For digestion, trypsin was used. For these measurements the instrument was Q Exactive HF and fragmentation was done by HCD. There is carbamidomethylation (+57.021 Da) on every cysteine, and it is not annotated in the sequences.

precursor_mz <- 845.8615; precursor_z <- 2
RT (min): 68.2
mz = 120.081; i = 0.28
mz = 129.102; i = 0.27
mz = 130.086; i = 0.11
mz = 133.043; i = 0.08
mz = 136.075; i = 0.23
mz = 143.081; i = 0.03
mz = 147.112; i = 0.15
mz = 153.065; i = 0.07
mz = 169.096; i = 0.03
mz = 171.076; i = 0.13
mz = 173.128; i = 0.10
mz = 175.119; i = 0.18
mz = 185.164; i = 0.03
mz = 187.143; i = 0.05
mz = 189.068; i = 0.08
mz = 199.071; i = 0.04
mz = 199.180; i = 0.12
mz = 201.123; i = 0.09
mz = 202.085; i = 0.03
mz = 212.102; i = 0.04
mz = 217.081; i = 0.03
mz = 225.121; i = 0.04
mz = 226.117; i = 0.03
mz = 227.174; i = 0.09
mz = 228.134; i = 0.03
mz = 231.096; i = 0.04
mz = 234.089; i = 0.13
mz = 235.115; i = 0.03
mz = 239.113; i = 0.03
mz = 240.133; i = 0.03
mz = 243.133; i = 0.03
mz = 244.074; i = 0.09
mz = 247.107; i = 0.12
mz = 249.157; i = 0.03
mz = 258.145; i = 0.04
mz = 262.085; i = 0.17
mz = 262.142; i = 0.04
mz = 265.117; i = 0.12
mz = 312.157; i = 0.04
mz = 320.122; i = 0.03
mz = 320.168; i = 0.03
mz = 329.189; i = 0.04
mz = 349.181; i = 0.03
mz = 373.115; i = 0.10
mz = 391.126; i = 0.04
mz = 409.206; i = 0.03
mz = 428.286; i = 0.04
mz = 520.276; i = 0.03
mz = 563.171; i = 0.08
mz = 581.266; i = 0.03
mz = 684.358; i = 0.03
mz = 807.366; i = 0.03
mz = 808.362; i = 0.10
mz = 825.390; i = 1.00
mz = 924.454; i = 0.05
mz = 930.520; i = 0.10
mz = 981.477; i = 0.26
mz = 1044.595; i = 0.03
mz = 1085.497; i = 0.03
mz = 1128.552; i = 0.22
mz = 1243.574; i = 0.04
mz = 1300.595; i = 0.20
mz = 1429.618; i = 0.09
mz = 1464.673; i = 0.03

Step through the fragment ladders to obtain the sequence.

Precursor m/z = 845.8615, charge = 2+, neutral mass = 1689.708 Da.

y series, C-terminal residue first, counted from water plus a proton (19.018):
y1 175.119: +156.101 = R
y3 349.181: +174.062 = a mass that would fit S + S
y5 581.266: +232.085 = a gap consistent with M + T
y7 825.390: +244.124 = a gap consistent with F + P, or L/I + M
y8 924.454: +99.064 = V
y9 981.477: +57.023 = G
y10 1128.552: +147.075 = F
y11 1243.574: +115.022 = D
y12 1300.595: +57.021 = G
y13 1429.618: +129.023 = E
Between the last y ion and the whole peptide (MH+): 261.10 = a gap consistent with C(+57.02) + T, or F + N, or M(+15.99) + N

From the N-terminus, the b series, with one proton (1.007) as its origin:
b2 262.085: +261.078 = a gap consistent with C(+57.02) + T, or M(+15.99) + N
b3 391.126: +129.041 = E
b5 563.171: +172.045 = a gap consistent with D + G

Putting the steps together: [261.078 Da]EGDFGV[244.124 Da][232.085 Da][174.062 Da]R. This is not a full sequence.

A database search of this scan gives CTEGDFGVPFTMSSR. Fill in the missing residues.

Gap 261.078 -> C(+57.02)T (261.078)
Gap 244.124 -> PF (244.121)
Gap 232.085 -> TM (232.088)
Gap 174.062 -> SS (174.064)
Its calculated mass is 1689.713 Da, and the precursor gives 1689.708.

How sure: 0.99
Ion assignments: 825.390 y7, 120.081 imm. F, 981.477 y9, 1128.552 y10, 1300.595 y12, 175.119 y1, 262.085 b2, 234.089 a2, 373.115 b3-18, 808.362 y7-17, 1429.618 y13, 244.074 b2-18, 563.171 b5, 133.043 a1, 924.454 y8, 1243.574 y11, 231.096 internal-TE, 391.126 b3, 807.366 y7-18, 349.181 y3, 581.266 y5, 320.122 internal-GDF